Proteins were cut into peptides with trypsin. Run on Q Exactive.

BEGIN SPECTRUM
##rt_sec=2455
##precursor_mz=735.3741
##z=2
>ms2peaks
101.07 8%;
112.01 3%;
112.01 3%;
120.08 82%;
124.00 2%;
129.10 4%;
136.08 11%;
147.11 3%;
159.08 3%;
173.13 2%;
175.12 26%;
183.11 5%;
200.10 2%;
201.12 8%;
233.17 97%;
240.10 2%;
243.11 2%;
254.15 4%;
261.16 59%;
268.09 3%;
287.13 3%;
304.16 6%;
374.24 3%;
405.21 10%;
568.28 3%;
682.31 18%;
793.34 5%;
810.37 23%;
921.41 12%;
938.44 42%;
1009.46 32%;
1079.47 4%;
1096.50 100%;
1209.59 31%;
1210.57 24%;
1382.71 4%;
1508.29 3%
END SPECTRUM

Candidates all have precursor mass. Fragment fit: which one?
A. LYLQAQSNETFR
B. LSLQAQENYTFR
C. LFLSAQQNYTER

Answer: C
The b and y ion matches total 1 for A, 2 for B and 12 for C.

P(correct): 0.99
Ion assignments: 101.07: immonium Q | 120.08: immonium F | 136.08: immonium Y | 159.08: internal SA | 173.13: internal LS-28 | 175.12: y1 | 183.11: internal LS-18 | 200.10: internal AQ | 201.12: internal LS | 233.17: a2 | 243.11: internal QN | 261.16: b2 | 287.13: y2-17 | 304.16: y2 | 374.24: b3 | 405.21: y3 | 568.28: y4 | 682.31: y5 | 793.34: y6-17 | 810.37: y6 | 921.41: y7-17 | 938.44: y7 | 1009.46: y8 | 1079.47: y9-17 | 1096.50: y9 | 1209.59: y10